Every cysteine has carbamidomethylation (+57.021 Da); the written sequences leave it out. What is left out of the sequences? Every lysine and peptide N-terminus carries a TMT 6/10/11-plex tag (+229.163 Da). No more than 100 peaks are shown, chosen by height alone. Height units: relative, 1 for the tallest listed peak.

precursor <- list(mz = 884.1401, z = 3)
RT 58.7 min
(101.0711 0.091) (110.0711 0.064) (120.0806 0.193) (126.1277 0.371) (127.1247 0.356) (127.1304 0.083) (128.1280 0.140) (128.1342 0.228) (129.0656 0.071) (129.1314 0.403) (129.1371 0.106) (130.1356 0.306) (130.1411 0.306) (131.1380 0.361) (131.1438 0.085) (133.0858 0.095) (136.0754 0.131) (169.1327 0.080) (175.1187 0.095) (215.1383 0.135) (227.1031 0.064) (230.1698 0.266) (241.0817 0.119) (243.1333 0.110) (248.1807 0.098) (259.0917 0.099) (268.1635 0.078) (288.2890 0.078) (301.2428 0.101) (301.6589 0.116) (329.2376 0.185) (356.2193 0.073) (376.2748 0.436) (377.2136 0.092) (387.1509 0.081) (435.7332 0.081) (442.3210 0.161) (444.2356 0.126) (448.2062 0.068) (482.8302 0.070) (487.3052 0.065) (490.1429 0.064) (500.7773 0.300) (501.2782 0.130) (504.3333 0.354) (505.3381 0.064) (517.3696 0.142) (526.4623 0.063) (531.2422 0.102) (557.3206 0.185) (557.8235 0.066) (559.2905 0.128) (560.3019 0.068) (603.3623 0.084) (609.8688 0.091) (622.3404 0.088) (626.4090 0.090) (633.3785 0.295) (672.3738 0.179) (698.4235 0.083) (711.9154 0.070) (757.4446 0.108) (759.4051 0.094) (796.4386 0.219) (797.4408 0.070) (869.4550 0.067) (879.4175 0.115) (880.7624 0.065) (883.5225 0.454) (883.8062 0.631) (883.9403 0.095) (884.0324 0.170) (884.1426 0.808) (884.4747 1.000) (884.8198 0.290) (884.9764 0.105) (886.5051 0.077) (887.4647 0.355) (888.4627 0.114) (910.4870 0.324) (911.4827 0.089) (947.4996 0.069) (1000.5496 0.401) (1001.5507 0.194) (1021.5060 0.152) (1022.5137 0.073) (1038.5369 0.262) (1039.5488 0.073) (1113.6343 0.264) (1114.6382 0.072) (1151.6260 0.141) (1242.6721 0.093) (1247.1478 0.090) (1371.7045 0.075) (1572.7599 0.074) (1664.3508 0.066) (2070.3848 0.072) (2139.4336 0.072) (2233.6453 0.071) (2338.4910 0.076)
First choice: AEEISQIIEEQIQNYEQK [0.99]
Modifications: only the fixed ones
Chemical formula: C110[13C]8H190N26[15N]2O40
Error: +3.1 ppm
Matched intensity: 51%
Bond coverage: 15 of 17
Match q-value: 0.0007
Observed mass: 2649.398 Da
Fragment matches:
376.2748  y1
504.3333  y2
633.3785  y3
796.4386  y4
910.4870  y5
1038.5369  y6
1151.6260  y7
559.2905  b3
672.3738  b4
759.4051  b5
887.4647  b6
1000.5496  b7
1113.6343  b8
1242.6721  b9
1371.7045  b10
487.3052  y2-NH3
1021.5060  y6-NH3
869.4550  b6-H2O
215.1383  int. EI-CO
241.0817  int. EE-H2O
243.1333  int. EI
259.0917  int. EE
356.2193  int. IIE
387.1509  int. EEQ
101.0711  immonium Q
136.0754  immonium Y
230.1698  intact tag
126.1277  reporter
127.1247  reporter
127.1304  reporter
128.1280  reporter
128.1342  reporter
129.1314  reporter
129.1371  reporter
130.1356  reporter
130.1411  reporter
131.1380  reporter
131.1438  reporter
505.3381  y2 isotope
797.4408  y4 isotope
888.4627  b6 isotope
911.4827  y5 isotope
1001.5507  b7 isotope
1022.5137  y6-NH3 isotope
1039.5488  y6 isotope
1114.6382  b8 isotope

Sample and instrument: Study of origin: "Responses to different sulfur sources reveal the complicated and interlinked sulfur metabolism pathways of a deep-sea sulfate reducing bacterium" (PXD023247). Source organism: Oceanidesulfovibrio marinus. Conditions of this sample: run type: fraction series; strain: CS1; material: cells. Proteolysis was carried out with trypsin. Acquisition details: instrument Q Exactive Plus, fragmentation HCD.